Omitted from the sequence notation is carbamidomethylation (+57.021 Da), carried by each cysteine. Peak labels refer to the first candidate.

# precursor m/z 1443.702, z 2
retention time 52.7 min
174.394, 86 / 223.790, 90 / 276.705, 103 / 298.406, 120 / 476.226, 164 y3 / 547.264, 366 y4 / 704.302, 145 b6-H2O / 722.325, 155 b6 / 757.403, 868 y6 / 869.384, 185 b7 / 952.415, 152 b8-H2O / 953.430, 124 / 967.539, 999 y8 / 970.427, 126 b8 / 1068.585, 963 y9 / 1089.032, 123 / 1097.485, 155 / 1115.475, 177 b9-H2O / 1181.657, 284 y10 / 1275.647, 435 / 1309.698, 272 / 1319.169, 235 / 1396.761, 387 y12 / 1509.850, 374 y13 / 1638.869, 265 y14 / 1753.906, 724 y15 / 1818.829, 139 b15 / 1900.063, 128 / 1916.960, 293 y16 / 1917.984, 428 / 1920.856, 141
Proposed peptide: SYSPTWFTYN[+0.9840]ELSQITPLPIAWDR
Conf.: 98%
Molecular formula: C136H192N30O40 | Calculated monoisotopic mass: 2885.3912 Da | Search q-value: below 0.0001 | Protein: Periplasmic oligopeptide-binding protein (oppA, A0A0D8FXN5) | Position in protein: 191-214 | Observed mass: 2885.389 Da | Order taken from the database: S1-W6, S13-Q14, P17-L18, P19-I20, W22-R24

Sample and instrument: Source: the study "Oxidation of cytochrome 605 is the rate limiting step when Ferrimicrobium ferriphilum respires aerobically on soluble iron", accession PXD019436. Sample origin: Ferrimicrobium acidiphilum DSM 19497. Recorded for this sample: strain: DSM 19497; material: cells. For digestion, trypsin was used. Instrument used: Orbitrap Fusion. Fragmentation used: HCD.